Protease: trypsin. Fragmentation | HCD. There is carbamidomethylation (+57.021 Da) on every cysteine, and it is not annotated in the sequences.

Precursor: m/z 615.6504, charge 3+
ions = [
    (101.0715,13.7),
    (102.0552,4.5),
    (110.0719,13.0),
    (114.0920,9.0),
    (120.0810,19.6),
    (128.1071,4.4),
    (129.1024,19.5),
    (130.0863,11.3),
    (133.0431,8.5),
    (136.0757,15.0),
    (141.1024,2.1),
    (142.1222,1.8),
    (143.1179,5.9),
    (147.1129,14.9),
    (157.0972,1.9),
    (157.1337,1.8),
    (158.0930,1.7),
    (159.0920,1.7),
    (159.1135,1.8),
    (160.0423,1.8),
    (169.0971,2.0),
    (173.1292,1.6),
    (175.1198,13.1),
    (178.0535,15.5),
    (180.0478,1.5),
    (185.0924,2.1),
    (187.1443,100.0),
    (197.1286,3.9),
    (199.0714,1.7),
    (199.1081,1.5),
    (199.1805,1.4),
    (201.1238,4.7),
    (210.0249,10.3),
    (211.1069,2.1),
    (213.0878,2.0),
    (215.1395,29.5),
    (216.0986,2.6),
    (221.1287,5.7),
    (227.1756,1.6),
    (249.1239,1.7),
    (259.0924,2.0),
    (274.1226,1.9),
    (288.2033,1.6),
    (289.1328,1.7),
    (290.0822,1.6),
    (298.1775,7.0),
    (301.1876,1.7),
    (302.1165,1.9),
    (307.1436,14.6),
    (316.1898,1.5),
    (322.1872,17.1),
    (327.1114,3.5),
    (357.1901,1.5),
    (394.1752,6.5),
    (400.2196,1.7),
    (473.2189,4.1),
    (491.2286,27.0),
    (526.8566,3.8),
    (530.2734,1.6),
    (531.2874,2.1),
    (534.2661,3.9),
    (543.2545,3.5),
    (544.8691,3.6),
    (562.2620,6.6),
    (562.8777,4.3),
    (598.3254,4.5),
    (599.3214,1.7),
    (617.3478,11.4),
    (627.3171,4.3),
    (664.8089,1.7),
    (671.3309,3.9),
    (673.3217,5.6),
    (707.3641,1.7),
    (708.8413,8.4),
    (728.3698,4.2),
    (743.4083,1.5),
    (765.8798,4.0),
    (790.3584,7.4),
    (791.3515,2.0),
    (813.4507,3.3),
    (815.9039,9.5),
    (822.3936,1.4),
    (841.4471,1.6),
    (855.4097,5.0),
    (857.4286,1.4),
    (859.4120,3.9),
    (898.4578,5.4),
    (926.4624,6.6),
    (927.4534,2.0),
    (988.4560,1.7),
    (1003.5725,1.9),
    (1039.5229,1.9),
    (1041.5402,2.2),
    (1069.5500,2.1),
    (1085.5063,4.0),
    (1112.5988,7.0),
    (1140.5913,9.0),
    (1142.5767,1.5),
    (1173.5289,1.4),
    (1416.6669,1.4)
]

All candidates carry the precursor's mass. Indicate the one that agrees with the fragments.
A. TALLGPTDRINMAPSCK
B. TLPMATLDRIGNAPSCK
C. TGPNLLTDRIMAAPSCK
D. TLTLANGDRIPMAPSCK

D: TLTLANGDRIPMAPSCK. For the b and y ions, the match counts are 5 for A, 8 for B, 5 for C and 13 for D.

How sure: firm
Peak identities: 129.1024 (y1-H2O), 130.0863 (y1-NH3), 133.0431 (C(cam) immonium), 141.1024 (internal-AP-CO), 147.1129 (y1), 157.0972 (internal-PS-CO), 169.0971 (internal-AP), 185.0924 (internal-PS), 187.1443 (a2), 197.1286 (b2-H2O), 215.1395 (b2), 289.1328 (y2-H2O), 298.1775 (b3-H2O), 307.1436 (y2), 316.1898 (b3), 394.1752 (y3), 400.2196 (internal-TLAN), 473.2189 (y4-H2O), 491.2286 (y4), 530.2734 (y9²⁺), 562.2620 (y5), 664.8089 (y12-NH3²⁺), 673.3217 (y12²⁺), 708.8413 (y13²⁺), 790.3584 (y7), 815.9039 (y15²⁺), 1041.5402 (y9-H2O), 1416.6669 (y13)